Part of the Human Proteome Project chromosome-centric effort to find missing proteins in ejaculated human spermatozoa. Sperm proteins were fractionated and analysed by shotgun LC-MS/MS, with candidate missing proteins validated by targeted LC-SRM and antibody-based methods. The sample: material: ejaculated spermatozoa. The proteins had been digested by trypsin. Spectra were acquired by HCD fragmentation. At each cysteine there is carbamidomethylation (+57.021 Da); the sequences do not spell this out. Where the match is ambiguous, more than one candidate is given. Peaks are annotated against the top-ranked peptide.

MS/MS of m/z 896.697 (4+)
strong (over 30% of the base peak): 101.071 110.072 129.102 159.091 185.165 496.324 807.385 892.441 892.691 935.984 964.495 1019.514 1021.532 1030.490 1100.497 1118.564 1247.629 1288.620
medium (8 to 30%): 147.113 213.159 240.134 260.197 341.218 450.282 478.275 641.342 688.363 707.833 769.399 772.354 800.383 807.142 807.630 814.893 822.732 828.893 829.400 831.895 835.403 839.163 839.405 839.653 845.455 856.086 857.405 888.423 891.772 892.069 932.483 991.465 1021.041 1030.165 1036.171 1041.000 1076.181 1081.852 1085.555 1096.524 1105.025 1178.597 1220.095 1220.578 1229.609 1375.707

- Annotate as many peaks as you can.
  y1-H2O (129.102) | y9 (1019.514) | imm H (110.072) | y18 2+ (964.495) | a2 (185.165) | precursor-NH3 4+ (892.441) | y4 (496.324) | y17 2+ (935.984) | imm Q (101.071) | y11 (1247.629) | precursor-NH3 4+ M+1 (892.691) | b9 (1100.497) | y2 (260.197) | b14 2+ M+1 (829.400) | b2 (213.159) | y22 2+ (1178.597) | b15 2+ (857.405) | y19 2+ (1021.041) | b22 3+ (822.732) | b18 2+ (991.465) | b4 (478.275) | b5 (641.342) | y28 3+ (1036.171) | b13 2+ (772.354) | b20 2+ (1105.025) | y29 3+ (1081.852) | b12 2+ (707.833) | b14 2+ (828.893) | y8 (932.483) | y12 (1375.707) | y1 (147.113) | b6 (769.399) | b19 2+ (1041.000) | b3 (341.218) | y7 (845.455) | y12 2+ (688.363) | a4 (450.282) | y11-H2O (1229.609) | y20 2+ (1085.555) | b20-NH3 2+ (1096.524)

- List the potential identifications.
  VLQHYQESDKGEELGPGNVQKEVSSSFDHVIK (firm)

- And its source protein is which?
  Mitochondrial carrier homolog 2 (MTCH2, Q9Y6C9), residues 91 to 122.

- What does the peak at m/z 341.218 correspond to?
  m/z 341.218 is identified as b3, representing the first 3 residues (VLQ), charge 1+.

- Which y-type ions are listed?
  y1, y2, y4, y7, y8, y9, y11, y12, y17, y18, y19, y20, y22, y28 and y29.

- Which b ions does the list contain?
  b2, b3, b4, b5, b6, b9, b12, b13, b14, b15, b18, b19, b20 and b22.